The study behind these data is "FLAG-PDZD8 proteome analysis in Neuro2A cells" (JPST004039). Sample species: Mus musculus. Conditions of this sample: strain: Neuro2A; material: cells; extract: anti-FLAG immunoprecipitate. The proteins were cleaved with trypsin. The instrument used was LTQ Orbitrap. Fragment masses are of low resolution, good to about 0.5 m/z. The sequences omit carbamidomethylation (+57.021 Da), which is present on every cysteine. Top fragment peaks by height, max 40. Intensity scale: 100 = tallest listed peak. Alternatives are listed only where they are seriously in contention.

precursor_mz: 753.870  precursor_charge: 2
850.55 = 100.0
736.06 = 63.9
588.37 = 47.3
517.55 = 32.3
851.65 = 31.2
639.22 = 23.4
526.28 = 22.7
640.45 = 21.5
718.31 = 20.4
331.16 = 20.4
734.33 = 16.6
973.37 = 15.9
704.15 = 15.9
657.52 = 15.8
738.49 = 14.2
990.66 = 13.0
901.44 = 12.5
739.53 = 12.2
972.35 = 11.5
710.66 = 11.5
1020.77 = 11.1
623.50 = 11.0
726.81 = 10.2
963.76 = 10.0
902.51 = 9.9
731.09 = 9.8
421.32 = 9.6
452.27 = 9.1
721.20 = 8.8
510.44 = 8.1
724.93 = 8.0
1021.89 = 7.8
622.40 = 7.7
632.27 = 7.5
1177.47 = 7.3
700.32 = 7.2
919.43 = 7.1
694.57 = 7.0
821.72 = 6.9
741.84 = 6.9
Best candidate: EDNQGIVYAWVGR, probability 99%
Modified residues: none; Elemental formula: C67H99N19O21; Calculated monoisotopic mass: 1505.7263 Da; Share of listed intensity explained: 51%; From protein: Protein flightless-1 homolog (Flii, Q9JJ28); Specificity: one end was not made by the enzyme; Residues whose order the peaks leave open: E1-D2, N3-Q4, V7-Y8, W10-R13
Interpreted peaks: 331.16 -> a3+ or y3+; 517.55 -> y4+; 526.28 -> b5-H2O+; 588.37 -> y5+; 632.27 -> y11++; 657.52 -> b6+; 738.49 -> b7-H2O+; 850.55 -> y7+; 851.65 -> y7+ isotope; 901.44 -> b8-H2O+; 919.43 -> b8+; 963.76 -> y8+; 990.66 -> b9+; 1020.77 -> y9+; 1021.89 -> y9+ isotope